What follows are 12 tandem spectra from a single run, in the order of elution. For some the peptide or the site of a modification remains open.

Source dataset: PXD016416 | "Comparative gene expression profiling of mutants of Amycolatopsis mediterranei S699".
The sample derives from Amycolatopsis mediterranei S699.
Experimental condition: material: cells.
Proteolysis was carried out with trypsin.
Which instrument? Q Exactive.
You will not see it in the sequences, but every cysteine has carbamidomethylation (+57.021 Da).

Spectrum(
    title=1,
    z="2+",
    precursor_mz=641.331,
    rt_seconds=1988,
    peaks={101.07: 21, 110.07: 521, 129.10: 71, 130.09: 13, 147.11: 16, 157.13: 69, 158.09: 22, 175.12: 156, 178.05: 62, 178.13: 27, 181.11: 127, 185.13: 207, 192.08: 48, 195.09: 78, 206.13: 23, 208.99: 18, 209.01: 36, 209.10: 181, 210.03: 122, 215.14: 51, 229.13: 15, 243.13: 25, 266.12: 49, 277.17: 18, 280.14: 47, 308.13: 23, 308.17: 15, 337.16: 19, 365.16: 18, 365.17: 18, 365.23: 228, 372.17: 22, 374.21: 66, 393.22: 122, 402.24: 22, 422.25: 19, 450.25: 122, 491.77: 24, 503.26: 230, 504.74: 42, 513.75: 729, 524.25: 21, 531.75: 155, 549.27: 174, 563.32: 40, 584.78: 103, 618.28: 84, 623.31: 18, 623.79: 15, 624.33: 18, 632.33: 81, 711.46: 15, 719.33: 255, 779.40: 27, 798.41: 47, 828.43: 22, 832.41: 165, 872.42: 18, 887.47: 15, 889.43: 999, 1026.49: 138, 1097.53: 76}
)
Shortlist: {"LAAHGLTDEQAR": "confident, 99%"}
Modified residues: none
Chemical formula: C53H88N18O19
Monoisotopic mass: 1280.6473 Da
Protein: DinB family protein (RAM_06150, A0A9R0NSA8)
Species: Amycolatopsis mediterranei
Order taken from the database: Q10-A11
Assigned peaks: 101.07 [immonium Q], 110.07 [immonium H], 157.13 [a2], 158.09 [y1-17], 175.12 [y1], 181.11 [internal AH-28], 185.13 [b2], 195.09 [internal HG], 209.10 [internal AH], 215.14 [internal LT], 229.13 [y2-17], 266.12 [internal AHG], 280.14 [internal AAH], 308.17 [internal HGL], 337.16 [internal AAHG], 365.23 [a4], 374.21 [y3], 393.22 [b4], 422.25 [a5], 450.25 [b5], 503.26 [y4], 504.74 [y9-18^2+], 513.75 [y9^2+], 549.27 [y10^2+], 563.32 [b6], 584.78 [y11^2+], 618.28 [y5], 632.33 [precursor-18^2+], 719.33 [y6], 779.40 [b8], 832.41 [y7], 889.43 [y8], 1026.49 [y9], 1097.53 [y10]

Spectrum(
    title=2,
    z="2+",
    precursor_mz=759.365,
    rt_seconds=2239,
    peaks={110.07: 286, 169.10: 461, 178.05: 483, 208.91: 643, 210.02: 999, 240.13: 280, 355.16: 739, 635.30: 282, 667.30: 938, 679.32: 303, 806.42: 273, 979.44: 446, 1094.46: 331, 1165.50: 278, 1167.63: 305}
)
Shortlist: {"ALPAADWNAASGAM(+15.99)R": "probable, 90%"}
Modified residues: oxidation on M14
Chemical formula: C64H100N20O21S
Monoisotopic mass: 1516.7093 Da
Protein: histidine kinase (RAM_12665, A0A9R0U7W1)
Species: Amycolatopsis mediterranei
Order taken from the database: A1-L2, P3-A4, W7-N8, A9-R15
Assigned peaks: 240.13 [internal PAA], 355.16 [internal PAAD], 635.30 [y13-64^2+], 667.30 [y13^2+], 679.32 [y7], 979.44 [y9], 1094.46 [y10], 1165.50 [y11]

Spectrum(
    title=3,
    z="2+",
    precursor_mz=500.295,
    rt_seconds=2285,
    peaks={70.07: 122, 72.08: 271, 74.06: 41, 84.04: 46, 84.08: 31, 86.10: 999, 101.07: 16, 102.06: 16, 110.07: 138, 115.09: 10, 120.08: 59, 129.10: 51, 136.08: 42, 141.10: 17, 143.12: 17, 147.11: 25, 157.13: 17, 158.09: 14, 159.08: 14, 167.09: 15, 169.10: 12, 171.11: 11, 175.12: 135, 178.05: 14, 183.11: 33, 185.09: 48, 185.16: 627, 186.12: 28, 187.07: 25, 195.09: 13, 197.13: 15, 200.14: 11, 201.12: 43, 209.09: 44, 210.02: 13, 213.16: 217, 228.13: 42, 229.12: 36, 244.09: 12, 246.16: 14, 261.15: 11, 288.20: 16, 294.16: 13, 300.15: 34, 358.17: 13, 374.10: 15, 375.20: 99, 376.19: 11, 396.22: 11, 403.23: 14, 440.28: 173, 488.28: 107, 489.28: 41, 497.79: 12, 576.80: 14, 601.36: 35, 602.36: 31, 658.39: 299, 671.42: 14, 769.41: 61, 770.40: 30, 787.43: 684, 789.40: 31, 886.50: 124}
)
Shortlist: {"IVEGLLAER": "confident, 99%"}
Modified residues: none
Chemical formula: C44H78N12O14
Monoisotopic mass: 998.5760 Da
Protein: Cysteine--tRNA ligase (cysS, A0A9R0P720)
Species: Amycolatopsis mediterranei
Order taken from the database: A7-E8
Assigned peaks: 72.08 [immonium V], 84.04 [immonium E-18], 86.10 [immonium L/I], 102.06 [immonium E], 143.12 [internal GL-28], 158.09 [y1-17], 159.08 [internal EG-28], 171.11 [internal GL], 175.12 [y1], 185.16 [a2], 187.07 [internal EG], 201.12 [internal VE-28], 213.16 [b2], 229.12 [internal VE], 300.15 [internal EGL], 358.17 [y3-17], 375.20 [y3], 488.28 [y4], 601.36 [y5], 658.39 [y6], 769.41 [y7-18], 770.40 [y7-17], 787.43 [y7], 886.50 [y8]

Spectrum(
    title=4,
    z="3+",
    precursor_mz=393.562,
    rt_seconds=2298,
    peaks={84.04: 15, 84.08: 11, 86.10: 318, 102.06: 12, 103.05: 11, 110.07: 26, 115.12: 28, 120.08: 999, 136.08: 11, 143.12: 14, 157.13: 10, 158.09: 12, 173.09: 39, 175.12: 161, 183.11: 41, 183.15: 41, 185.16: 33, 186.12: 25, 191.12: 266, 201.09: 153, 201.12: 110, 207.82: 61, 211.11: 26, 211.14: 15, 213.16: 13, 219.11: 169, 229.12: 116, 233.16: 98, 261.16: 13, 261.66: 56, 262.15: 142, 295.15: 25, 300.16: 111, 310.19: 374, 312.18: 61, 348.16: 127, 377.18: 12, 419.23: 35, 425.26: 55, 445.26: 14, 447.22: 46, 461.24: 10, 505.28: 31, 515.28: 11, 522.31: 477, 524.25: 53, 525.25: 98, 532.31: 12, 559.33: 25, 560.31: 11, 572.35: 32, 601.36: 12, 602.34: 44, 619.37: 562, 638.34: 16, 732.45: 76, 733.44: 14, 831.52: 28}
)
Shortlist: {"FAEVLPPIHR": "confident, 99%"}
Modified residues: none
Chemical formula: C56H87N15O13
Monoisotopic mass: 1177.6608 Da
Protein: Isochorismatase (RAM_46145, A0A9R0UE07)
Species: Amycolatopsis mediterranei
Order taken from the database: F1-A2
Assigned peaks: 84.04 [immonium E-18], 86.10 [immonium L/I], 102.06 [immonium E], 110.07 [immonium H], 120.08 [immonium F], 158.09 [y1-17], 173.09 [internal AE-28], 175.12 [y1], 183.15 [internal LP-28], 185.16 [internal VL-28], 191.12 [a2], 201.09 [internal AE], 201.12 [internal EV-28], 211.11 [internal EV-18], 211.14 [internal LP], 213.16 [internal VL], 219.11 [b2], 229.12 [internal EV], 261.66 [y4^2+], 295.15 [y2-17], 300.16 [internal AEV], 310.19 [y5^2+], 312.18 [y2], 348.16 [b3], 419.23 [a4], 425.26 [y3], 445.26 [internal PPIH], 447.22 [b4], 505.28 [y4-17], 522.31 [y4], 532.31 [a5], 560.31 [b5], 602.34 [y5-17], 619.37 [y5], 732.45 [y6], 831.52 [y7]

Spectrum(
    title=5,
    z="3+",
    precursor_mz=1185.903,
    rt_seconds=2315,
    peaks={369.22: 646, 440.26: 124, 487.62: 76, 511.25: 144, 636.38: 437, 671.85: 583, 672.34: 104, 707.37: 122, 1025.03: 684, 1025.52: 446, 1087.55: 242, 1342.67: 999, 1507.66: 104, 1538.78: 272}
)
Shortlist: {"GSSTASASAGQVSNSQSPPSGATPVPSAGSSGYPVAPPR": "possible, 60%"}
Assigned peaks: 369.22 [y3], 440.26 [y4], 511.25 [internal PPSGAT], 636.38 [y6], 671.85 [y14^2+], 1025.03 [y22^2+], 1087.55 [y11], 1342.67 [y14], 1507.66 [b17], 1538.78 [y16]

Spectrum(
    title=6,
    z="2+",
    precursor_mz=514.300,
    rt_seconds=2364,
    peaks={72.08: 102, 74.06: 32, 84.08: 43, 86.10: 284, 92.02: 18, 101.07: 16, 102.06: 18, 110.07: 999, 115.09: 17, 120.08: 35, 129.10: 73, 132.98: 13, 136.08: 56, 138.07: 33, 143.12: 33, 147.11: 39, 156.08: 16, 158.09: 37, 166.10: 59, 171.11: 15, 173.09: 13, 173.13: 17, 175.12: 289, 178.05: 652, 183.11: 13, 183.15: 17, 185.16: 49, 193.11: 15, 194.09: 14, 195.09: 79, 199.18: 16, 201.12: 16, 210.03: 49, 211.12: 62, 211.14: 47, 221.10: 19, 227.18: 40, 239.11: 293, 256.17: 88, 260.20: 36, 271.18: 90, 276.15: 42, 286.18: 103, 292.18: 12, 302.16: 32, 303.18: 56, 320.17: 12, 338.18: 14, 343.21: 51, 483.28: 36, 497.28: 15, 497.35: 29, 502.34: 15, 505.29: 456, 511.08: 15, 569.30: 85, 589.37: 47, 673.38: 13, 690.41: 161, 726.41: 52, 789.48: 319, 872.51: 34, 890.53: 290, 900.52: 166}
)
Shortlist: {"HTVTSTLLR": "confident, 99%"}
Modified residues: none
Chemical formula: C44H78N14O14
Monoisotopic mass: 1026.5822 Da
Protein: Enterochelin esterase and related enzyme (RAM_21410, A0A9R0NY26)
Species: Amycolatopsis mediterranei
Order taken from the database: T6-L8
Assigned peaks: 72.08 [immonium V], 74.06 [immonium T], 86.10 [immonium L/I], 110.07 [immonium H], 158.09 [y1-17], 173.13 [internal TV-28], 175.12 [y1], 183.11 [internal TV-18], 199.18 [internal LL-28], 201.12 [internal TV], 211.12 [a2], 221.10 [b2-18], 227.18 [internal LL], 239.11 [b2], 271.18 [y2-17], 320.17 [b3-18], 338.18 [b3], 502.34 [y4], 505.29 [precursor-18^2+], 589.37 [y5], 690.41 [y6], 789.48 [y7], 872.51 [y8-18], 890.53 [y8]

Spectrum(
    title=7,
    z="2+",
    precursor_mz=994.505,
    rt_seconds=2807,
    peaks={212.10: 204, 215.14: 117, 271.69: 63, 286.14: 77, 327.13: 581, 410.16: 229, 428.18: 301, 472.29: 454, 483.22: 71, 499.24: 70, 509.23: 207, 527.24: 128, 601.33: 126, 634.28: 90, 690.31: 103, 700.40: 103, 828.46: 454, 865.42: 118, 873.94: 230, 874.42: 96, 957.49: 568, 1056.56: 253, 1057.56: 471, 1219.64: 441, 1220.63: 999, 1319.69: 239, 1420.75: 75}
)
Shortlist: {"ELPNDTVYVEGAVEPLSR": "probable, 90%"}
Modified residues: none
Chemical formula: C87H138N22O31
Monoisotopic mass: 1986.9898 Da
Protein: Bifunctional aldehyde dehydrogenase/enoyl-CoA hydratase (RAM_07940, A0A9R0U6Z7)
Species: Amycolatopsis mediterranei
Order taken from the database: E1-V7, G11-A12, P15-R18
Assigned peaks: 215.14 [a2], 286.14 [internal VEG], 327.13 [internal PND], 428.18 [internal PNDT], 472.29 [y4], 527.24 [internal PNDTV], 601.33 [y5], 690.31 [internal PNDTVY], 700.40 [y6], 828.46 [y8], 957.49 [y9], 1056.56 [y10], 1219.64 [y11]

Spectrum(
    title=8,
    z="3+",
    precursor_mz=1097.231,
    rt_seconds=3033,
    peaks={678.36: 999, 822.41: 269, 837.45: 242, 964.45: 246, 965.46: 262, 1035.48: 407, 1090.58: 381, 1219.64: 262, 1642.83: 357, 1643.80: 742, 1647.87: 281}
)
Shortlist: {"ATELLTHAPGVELSEVPTPLQAAGNDPSYVGR": "possible, 60%"}
Assigned peaks: 678.36 [y6], 837.45 [b8], 964.45 [y9], 965.46 [y9 M+1], 1035.48 [y10], 1090.58 [b11], 1219.64 [b12], 1642.83 [y16], 1647.87 [b16]

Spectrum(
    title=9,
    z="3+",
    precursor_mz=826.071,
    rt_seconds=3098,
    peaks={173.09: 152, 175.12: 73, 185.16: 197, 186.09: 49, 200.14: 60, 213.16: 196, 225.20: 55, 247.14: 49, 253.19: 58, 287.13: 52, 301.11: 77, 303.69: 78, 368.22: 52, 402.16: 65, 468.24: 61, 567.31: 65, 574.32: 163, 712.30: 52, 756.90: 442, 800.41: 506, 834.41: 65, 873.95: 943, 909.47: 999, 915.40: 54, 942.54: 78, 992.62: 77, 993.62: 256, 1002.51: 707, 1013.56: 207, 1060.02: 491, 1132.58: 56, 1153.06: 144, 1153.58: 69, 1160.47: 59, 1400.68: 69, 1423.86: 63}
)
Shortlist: {"ATGQDWAFSPTLAVVQDDRWGR": "probable, 90%"}
Modified residues: none
Chemical formula: C110H162N32O34
Monoisotopic mass: 2475.1931 Da
Protein: Beta-glucosidase (RAM_38915, A0A9R0P4S3)
Species: Amycolatopsis mediterranei
Order taken from the database: A1-T2, G3-Q4, P10-D18, R19-G21
Assigned peaks: 173.09 [b2], 175.12 [y1], 186.09 [internal GQ], 287.13 [internal TGQ], 301.11 [internal GQD], 402.16 [internal TGQD], 574.32 [y4], 712.30 [b7-18], 756.90 [y13^2+], 800.41 [y14^2+], 873.95 [y15^2+], 909.47 [y16^2+], 915.40 [y7-17], 1002.51 [y17^2+], 1060.02 [y18^2+]

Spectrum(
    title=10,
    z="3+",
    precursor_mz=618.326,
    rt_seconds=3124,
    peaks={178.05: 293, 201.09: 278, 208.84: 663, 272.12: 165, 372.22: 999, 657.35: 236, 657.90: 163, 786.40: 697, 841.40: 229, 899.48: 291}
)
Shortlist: {"AEAAELQQLLEADVPGAK": "probable, 90%"}
Modified residues: none
Chemical formula: C80H133N21O29
Monoisotopic mass: 1851.9578 Da
Protein: Peptidyl-dipeptidase Dcp (RAM_23615, A0A9R0NYY4)
Species: Amycolatopsis mediterranei
Order taken from the database: A1-E2, A4-Q8, A12-V14, P15-K18
Assigned peaks: 201.09 [b2], 272.12 [b3], 372.22 [y4], 657.35 [y7], 786.40 [y8], 841.40 [b8], 899.48 [y9]

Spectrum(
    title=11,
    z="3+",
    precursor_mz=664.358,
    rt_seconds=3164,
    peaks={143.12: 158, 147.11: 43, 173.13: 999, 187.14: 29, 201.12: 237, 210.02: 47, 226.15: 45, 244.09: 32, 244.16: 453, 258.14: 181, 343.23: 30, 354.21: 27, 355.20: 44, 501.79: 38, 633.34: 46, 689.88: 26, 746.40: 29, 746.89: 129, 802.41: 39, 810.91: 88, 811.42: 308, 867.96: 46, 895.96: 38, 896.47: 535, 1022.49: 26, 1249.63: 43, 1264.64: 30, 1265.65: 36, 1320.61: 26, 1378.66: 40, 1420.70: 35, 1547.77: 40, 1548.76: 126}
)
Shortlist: {"SLGIENIFDDRFIVQPK": "probable, 90%"}
Modified residues: none
Chemical formula: C91H143N23O27
Monoisotopic mass: 1990.0524 Da
Protein: UDP-N-acetylglucosamine 2-epimerase (RAM_45705, A0A9R0UE48)
Species: Amycolatopsis mediterranei
Order taken from the database: S1-L2, N6-I7, F8-D9, D10-Q15
Assigned peaks: 147.11 [y1], 173.13 [a2], 201.12 [b2], 226.15 [y2-18], 244.09 [internal EN], 244.16 [y2], 258.14 [b3], 354.21 [y3-18], 355.20 [y3-17], 501.79 [y8^2+], 746.40 [y12^2+], 802.41 [y13-17^2+], 810.91 [y13^2+], 895.96 [y15^2+], 1264.64 [y10], 1265.65 [y10 M+1]

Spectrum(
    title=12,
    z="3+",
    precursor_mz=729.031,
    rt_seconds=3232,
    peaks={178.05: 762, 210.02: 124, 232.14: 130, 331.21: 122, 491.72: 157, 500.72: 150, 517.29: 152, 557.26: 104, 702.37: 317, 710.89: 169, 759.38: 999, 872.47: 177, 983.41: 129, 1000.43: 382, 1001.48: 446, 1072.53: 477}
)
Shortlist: {"QASDHLYNAIAELGNAWVGR": "probable, 90%"}
Modified residues: none
Chemical formula: C96H145N29O30
Monoisotopic mass: 2184.0712 Da
Protein: PPE family domain-containing protein (RAM_44900, A0A9R0P739)
Species: Amycolatopsis mediterranei
Order taken from the database: Q1-A9, A11-E12, N15-A16, G19-R20
Assigned peaks: 232.14 [y2], 331.21 [y3], 491.72 [b9-18^2+], 500.72 [b9^2+], 517.29 [y4], 557.26 [b10^2+], 702.37 [y6], 759.38 [y7], 872.47 [y8], 983.41 [b9-17], 1000.43 [b9], 1072.53 [y10]